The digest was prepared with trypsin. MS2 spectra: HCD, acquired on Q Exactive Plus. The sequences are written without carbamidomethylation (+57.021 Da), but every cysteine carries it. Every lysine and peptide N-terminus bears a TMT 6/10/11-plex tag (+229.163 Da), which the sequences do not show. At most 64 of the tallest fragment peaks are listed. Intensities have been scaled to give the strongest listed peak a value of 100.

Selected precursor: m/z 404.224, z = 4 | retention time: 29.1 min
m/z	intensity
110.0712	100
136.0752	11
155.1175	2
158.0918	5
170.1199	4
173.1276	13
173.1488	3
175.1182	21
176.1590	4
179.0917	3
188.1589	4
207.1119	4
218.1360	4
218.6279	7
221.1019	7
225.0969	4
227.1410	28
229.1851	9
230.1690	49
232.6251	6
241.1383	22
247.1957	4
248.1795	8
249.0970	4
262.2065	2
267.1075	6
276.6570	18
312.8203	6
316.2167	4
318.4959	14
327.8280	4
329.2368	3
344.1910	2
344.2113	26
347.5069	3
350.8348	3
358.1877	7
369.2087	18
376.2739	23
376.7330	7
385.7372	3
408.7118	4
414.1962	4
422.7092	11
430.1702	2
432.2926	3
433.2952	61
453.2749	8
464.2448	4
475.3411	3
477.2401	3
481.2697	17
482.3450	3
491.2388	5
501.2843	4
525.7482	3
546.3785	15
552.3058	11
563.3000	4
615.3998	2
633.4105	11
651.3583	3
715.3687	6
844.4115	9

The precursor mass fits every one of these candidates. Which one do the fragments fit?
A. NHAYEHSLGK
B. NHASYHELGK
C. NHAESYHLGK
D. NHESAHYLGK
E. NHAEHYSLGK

A

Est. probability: 0.99
Fragment ions: imm(H) (110.0712), imm(Y) (136.0752), internal HS (225.0969), cleaved tag (230.1690), b2-NH3++ (232.6251), b2++ (241.1383), internal EH-H2O (249.0970), internal EH (267.1075), b3++ (276.6570), a1 (316.2167), b6+++ (327.8280), b1 (344.2113), b4++ (358.1877), y1 (376.2739), y5-H2O++ (376.7330), y5++ (385.7372), b5-NH3++ (414.1962), b5++ (422.7092), internal YEH (430.1702), y2 (433.2952), a2 (453.2749), b2-NH3 (464.2448), b2 (481.2697), b6++ (491.2388), b7-H2O++ (525.7482), y3 (546.3785), b3 (552.3058), y4-H2O (615.3998), y4 (633.4105), b4 (715.3687), b5 (844.4115)